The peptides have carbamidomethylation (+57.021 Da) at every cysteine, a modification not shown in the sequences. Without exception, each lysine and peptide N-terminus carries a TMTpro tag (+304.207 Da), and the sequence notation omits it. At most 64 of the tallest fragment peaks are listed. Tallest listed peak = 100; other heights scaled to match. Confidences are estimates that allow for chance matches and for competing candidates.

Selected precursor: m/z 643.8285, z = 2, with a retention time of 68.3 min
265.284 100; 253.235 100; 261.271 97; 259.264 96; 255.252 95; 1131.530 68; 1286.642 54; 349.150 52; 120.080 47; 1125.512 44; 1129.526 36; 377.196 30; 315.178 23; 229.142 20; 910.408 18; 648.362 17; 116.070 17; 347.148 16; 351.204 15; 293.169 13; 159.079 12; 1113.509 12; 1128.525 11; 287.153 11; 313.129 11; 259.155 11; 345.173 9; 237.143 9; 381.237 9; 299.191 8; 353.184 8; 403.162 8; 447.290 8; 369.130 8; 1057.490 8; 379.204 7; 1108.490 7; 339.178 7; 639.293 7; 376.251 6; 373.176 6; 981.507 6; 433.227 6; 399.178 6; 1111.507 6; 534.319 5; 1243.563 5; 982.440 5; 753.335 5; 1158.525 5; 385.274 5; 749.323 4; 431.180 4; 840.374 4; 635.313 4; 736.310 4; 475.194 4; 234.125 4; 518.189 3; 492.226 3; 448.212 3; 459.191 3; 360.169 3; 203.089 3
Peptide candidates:
  AASNFDAMR (good, 90%)
PTMs: only the fixed ones; Theoretical neutral mass: 1285.6410 Da; Explained intensity: 17%; Backbone bonds with an ion: 7 of 8; Stretches of unproven order: M8-R9
Annotation:
- 120.080: Imm-F
- 360.169: y3-17
- 376.251: b1
- 377.196: y3
- 447.290: b2
- 475.194: y4-17
- 492.226: y4
- 534.319: b3
- 635.313: precursor-17^2
- 639.293: y5
- 648.362: b4
- 736.310: y6-17
- 753.335: y6
- 840.374: y7
- 981.507: b7
- 1286.642: precursor

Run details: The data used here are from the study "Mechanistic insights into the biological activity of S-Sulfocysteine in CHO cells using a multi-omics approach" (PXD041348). The biological source of the sample is Cricetulus griseus. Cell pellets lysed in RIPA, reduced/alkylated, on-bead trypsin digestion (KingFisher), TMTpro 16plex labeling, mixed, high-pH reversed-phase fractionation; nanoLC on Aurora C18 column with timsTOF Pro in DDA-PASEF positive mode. Conditions of this sample: run type: fraction series; strain: CHO-K1 GS; material: cells; extract: tryptic peptides, high pH reversed-phase fraction; fraction: fraction 2. Peptides were produced with trypsin as the protease. Data were collected on timsTOF Pro.